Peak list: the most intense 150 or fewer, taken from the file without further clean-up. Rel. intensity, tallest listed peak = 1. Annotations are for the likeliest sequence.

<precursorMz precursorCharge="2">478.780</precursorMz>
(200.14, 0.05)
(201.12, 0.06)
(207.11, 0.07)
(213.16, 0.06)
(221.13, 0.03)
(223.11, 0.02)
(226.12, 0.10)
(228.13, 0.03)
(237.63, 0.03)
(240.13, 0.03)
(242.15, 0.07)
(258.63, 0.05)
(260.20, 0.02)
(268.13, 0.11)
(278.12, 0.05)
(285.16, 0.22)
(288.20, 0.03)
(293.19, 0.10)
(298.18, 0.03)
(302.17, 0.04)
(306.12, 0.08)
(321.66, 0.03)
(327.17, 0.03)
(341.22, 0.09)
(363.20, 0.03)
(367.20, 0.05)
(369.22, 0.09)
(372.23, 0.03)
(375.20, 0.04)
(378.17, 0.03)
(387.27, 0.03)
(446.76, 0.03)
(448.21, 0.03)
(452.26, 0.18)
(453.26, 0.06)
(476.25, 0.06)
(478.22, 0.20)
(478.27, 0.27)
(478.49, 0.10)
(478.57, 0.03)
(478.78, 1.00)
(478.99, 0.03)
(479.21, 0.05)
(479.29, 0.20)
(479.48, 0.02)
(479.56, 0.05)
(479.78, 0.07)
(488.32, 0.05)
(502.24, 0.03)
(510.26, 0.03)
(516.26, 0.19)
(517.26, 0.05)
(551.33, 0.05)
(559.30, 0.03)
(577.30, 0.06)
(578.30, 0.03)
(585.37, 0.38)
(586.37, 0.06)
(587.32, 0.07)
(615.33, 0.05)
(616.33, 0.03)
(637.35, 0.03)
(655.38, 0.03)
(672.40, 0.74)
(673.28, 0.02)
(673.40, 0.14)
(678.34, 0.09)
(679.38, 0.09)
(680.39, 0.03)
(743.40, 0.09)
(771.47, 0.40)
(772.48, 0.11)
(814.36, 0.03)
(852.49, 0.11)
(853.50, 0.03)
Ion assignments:
478.78 → prec++
672.40 → y6
771.47 → y7
585.37 → y5
285.16 → b3
673.40 → y6 M+1
268.13 → b3-NH3
772.48 → y7 M+1
293.19 → y5++
586.37 → y5 M+1
213.16 → VI internal
488.32 → y4
387.27 → y3
655.38 → y6-NH3
288.20 → y2
Suggested sequence: NAVSPTVIR
Est. probability: 99%
Chemical formula: C41H73N13O13; Cleavages seen: 6 of 8; Organism: Rattus norvegicus; Neutral mass: 955.545 Da; Peptide ends: one end was not made by the enzyme

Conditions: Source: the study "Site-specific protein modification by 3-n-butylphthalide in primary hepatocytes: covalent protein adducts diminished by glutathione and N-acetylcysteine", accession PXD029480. Organism(s): Rattus norvegicus. The study compares the hepatotoxicity of 3-n-butylphthalide and its major metabolites in primary human and rat hepatocytes, and maps covalent protein adducts formed by the reactive metabolite 3-OH-NBP. It also tests whether glutathione or N-acetylcysteine reduces these adducts. The single deposited run appears to be a control sample from rat hepatocytes. The proteins were cleaved with trypsin. Recorded on Q Exactive HF-X.